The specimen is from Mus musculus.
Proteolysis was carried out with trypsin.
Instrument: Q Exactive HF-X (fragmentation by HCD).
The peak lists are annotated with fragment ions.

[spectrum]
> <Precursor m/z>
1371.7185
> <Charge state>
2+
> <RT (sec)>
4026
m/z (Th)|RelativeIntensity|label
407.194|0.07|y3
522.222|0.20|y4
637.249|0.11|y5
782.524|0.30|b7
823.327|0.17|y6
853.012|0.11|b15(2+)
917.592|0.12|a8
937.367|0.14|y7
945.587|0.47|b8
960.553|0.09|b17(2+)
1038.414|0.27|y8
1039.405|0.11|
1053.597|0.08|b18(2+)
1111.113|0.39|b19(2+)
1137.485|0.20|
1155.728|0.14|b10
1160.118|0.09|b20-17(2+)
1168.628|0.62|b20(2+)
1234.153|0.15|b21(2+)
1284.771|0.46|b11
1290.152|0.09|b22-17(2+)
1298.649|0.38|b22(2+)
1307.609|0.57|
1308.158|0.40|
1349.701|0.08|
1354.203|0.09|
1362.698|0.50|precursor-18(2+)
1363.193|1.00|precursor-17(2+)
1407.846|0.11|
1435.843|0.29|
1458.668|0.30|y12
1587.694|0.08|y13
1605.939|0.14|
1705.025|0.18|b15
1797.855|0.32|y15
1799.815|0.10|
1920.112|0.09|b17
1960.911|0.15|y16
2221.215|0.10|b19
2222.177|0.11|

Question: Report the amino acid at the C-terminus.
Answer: Lysine, written K.

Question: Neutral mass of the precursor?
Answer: Result 2741.422 Da; calc: (m/z − 1.00728) × 2.

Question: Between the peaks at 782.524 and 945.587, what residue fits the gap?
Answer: The spacing comes out at 163.063. That corresponds to tyrosine (Y), residue mass 163.063.

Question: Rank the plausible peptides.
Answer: RGILTLKYPIEHGIITNWDDMEK (prob. 99%)

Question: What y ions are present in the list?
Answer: y3, y4, y5, y6, y7, y8, y12, y13, y15 and y16.

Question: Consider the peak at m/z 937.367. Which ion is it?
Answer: The m/z 937.367 peak is y7, meaning the last 7 residues (NWDDMEK), charge 1+.

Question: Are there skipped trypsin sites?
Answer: The chain stayed uncut after R1 and K7, which makes 2.